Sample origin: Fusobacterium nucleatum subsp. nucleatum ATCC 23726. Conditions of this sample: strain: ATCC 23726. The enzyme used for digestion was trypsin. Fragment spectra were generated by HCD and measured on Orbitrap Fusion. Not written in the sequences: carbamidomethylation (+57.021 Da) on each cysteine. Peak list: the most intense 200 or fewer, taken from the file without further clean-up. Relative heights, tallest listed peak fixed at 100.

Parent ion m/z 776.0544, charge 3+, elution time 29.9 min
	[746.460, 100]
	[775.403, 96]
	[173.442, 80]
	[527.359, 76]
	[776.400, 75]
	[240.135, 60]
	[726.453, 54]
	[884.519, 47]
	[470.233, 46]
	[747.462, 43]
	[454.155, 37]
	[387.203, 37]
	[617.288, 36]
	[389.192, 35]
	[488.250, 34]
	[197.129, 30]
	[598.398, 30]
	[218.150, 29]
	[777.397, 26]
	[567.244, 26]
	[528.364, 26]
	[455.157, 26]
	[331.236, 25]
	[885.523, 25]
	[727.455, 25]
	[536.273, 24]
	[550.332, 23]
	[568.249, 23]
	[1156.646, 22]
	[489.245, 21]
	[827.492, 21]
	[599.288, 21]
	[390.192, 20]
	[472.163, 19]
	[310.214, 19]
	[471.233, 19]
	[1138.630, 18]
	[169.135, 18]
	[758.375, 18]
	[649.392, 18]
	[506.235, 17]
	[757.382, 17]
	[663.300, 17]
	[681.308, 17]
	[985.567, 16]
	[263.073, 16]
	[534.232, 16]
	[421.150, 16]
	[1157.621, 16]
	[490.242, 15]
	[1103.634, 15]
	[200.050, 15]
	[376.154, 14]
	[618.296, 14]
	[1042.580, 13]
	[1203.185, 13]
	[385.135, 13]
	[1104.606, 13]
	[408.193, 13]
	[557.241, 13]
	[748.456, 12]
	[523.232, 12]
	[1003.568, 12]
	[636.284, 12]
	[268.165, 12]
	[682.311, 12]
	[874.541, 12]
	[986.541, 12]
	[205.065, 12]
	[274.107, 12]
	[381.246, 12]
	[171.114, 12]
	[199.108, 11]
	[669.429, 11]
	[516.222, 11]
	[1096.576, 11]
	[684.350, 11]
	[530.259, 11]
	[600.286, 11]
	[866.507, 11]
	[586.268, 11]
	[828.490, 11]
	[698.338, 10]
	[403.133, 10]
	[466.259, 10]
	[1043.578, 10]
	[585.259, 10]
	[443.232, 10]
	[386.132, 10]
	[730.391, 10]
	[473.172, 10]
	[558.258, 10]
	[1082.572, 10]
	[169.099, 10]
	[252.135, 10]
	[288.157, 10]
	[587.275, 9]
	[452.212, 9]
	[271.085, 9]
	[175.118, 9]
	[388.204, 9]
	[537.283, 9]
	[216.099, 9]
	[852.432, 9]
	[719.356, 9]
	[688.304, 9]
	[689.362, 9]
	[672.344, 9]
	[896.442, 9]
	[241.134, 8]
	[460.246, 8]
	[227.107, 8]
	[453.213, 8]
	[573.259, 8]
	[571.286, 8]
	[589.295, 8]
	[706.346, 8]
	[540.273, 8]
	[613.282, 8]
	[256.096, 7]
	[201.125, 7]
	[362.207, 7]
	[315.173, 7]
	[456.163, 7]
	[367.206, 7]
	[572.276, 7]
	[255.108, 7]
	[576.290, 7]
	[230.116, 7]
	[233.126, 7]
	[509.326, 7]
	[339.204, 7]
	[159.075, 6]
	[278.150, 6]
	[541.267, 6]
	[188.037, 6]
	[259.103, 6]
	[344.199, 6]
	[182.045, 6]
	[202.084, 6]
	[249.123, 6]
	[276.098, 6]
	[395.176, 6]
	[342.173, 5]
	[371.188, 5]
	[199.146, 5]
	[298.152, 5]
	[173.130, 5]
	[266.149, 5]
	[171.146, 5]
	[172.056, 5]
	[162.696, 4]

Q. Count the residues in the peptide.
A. The peptide is 25 residues long.

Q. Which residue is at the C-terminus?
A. Lysine, K.

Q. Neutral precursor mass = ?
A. Result 2325.141 Da; calc: (m/z − 1.00728) × 3.

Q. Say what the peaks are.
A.
218.15 y2
331.24 y3
527.36 y5
598.40 y6
669.43 y7
726.45 y8
827.49 y9
884.52 y10
985.57 y11
1042.58 y12
1156.65 y14
159.08 b2
274.11 b3
534.23 b5
201.13 y2-NH3
866.51 y10-H2O
1082.57 y13-NH3
1138.63 y14-H2O
672.34 y16-NH3^2
758.38 y18-NH3^2
256.10 b3-H2O
403.13 b4-H2O
516.22 b5-H2O
216.10 internal GGT
230.12 internal TAG
240.14 internal AAP
268.17 internal APV
310.21 internal PVI
339.20 internal AAPV
344.20 internal FIT-H2O
362.21 internal FIT
376.15 internal DM[Oxidation]L
528.36 y5 iso1
727.46 y8 iso1
828.49 y9 iso1
885.52 y10 iso1
1043.58 y12 iso1

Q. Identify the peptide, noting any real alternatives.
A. GTDM[Oxidation]LFITAGM[Oxidation]GGGTGTGAAPVIAK (confidence 99%)

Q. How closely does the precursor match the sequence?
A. Calculation gives m/z 776.0521, hence an error of +3.0 ppm.

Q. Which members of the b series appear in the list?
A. b2, b3 and b5.